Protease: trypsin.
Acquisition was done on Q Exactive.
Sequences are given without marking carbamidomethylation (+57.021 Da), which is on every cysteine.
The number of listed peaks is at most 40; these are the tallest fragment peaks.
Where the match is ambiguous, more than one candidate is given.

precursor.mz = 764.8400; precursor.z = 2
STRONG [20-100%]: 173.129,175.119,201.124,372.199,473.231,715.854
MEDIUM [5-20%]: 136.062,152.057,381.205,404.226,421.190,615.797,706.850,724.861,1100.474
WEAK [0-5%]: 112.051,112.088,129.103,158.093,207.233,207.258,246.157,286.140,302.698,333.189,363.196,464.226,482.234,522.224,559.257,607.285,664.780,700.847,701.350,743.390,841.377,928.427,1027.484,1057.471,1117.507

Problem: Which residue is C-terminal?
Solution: That is arginine (R).

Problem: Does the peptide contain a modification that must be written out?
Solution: Yes. On the peptide: phosphorylation on S11.

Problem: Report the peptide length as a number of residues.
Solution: It contains 15 residues.

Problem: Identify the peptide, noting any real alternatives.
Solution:
1. SLIGDSDGGRS[+79.9663]ASAR [0.99]

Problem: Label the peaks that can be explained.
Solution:
| m/z | ion |
|---|---|
| 175.119 | y1 |
| 246.157 | y2 |
| 333.189 | y3 |
| 404.226 | y4 |
| 841.377 | y8 |
| 421.190 | y8^2 |
| 522.224 | y10^2 |
| 664.780 | y13^2 |
| 201.124 | b2 |
| 158.093 | y1-17 |
| 743.390 | y8-98 |
| 372.199 | y8-98^2 |
| 473.231 | y10-98^2 |
| 1117.507 | y12-98 |
| 559.257 | y12-98^2 |
| 615.797 | y13-98^2 |
| 1027.484 | b11-98 |
| 173.129 | a2 |
| 715.854 | precursor-98^2 |
| 286.140 | int(IGD) |
| 112.088 | immonium R-17 |

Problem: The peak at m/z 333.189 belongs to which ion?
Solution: The peak at m/z 333.189 is the ion y3, which here means the last 3 residues (SAR), charge 1+.

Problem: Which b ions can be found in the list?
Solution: b2.

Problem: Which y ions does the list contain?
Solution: y1, y2, y3, y4, y8, y10 and y13.